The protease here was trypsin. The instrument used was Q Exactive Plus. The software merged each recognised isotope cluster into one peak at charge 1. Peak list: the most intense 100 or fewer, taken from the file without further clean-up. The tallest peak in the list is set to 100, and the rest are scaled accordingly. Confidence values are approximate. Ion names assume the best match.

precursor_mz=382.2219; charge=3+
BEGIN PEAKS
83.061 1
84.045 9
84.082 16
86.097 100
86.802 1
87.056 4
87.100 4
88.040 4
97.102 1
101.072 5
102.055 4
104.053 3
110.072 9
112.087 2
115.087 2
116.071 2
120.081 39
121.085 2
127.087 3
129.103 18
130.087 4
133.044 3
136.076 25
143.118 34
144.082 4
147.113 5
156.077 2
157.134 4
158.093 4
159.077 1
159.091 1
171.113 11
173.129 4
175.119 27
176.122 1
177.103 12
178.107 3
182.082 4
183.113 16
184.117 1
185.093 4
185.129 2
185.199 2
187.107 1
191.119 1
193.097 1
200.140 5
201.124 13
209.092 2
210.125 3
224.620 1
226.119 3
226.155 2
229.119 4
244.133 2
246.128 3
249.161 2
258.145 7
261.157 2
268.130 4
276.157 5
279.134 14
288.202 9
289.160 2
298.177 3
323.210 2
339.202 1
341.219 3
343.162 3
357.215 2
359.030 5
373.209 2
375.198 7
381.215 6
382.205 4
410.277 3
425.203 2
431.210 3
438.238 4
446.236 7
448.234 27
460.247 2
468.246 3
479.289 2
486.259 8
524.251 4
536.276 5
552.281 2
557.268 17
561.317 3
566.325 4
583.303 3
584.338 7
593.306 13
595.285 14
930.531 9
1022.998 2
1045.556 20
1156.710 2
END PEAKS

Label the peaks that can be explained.
175.119 y1 | 288.202 y2 | 448.234 y3 | 224.620 y3++ | 561.317 y4 | 460.247 y8++ | 226.155 b2 | 410.277 b4 | 249.161 b5++ | 584.338 b6 | 158.093 y1-NH3 | 431.210 y3-NH3 | 479.289 b5-H2O | 566.325 b6-H2O | 84.082 imm(K-NH3) | 86.097 imm(L/I) | 112.087 imm(R-NH3) | 133.044 imm(C(cam)) | 87.100 imm(L/I) isotope | 176.122 y1 isotope

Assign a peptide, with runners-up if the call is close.
KPIASSLC[+57.0215]LR
Confidence in the match: 0.99

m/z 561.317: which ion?
mz=561.317; ion=y4; description=the last 4 residues (LCLR), charge 1+

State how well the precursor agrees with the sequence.
Taking 382.2217 as the calculated m/z, the error equals +0.4 ppm.

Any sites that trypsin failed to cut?
Missed cleavages: none.

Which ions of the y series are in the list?
y1, y2, y3, y4 and y8.